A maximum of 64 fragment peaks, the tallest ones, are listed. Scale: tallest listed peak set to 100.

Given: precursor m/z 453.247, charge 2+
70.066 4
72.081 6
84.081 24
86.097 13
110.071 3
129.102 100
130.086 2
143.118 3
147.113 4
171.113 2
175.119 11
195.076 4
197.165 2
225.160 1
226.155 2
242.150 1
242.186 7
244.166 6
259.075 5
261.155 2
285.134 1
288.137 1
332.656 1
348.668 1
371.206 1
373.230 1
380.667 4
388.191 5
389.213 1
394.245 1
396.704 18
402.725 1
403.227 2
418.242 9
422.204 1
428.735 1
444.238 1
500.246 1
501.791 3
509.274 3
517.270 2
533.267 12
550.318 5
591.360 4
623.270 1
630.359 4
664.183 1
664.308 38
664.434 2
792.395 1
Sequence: LKMDKDR
Certainty: 99%
Alternatives: n/a
PTMs: none
Theoretical neutral mass: 904.4800 Da
Backbone bonds with an ion: 5 of 6
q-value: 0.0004
Source protein: KOW domain-containing protein (100119535, A0A7M7G558)
Organism: Nasonia vitripennis
Neutral mass: 904.479 Da
Order taken from the database: K5-D6
Identified fragments:
70.066 4 none
72.081 6 none
84.081 24 K-NH3 immonium
86.097 13 L/I immonium
110.071 3 none
129.102 100 none
130.086 2 none
143.118 3 none
147.113 4 none
171.113 2 none
175.119 11 y(1)
195.076 4 none
197.165 2 none
225.160 1 b(2)-NH3
226.155 2 none
242.150 1 none
242.186 7 b(2)
244.166 6 none
259.075 5 none
261.155 2 none
285.134 1 none
288.137 1 none
332.656 1 y(5)^2
348.668 1 none
371.206 1 none
373.230 1 b(3)
380.667 4 none
388.191 5 y(6)-NH3^2
389.213 1 none
394.245 1 none
396.704 18 y(6)^2
402.725 1 none
403.227 2 none
418.242 9 y(3)
422.204 1 none
428.735 1 none
444.238 1 p-H2O^2
500.246 1 none
501.791 3 none
509.274 3 none
517.270 2 none
533.267 12 y(4)
550.318 5 none
591.360 4 none
623.270 1 none
630.359 4 none
664.183 1 none
664.308 38 y(5)
664.434 2 none
792.395 1 y(6)

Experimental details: Sample from Nasonia vitripennis. Proteins were subjected to digestion with trypsin. The mass spectrometer was Q Exactive HF.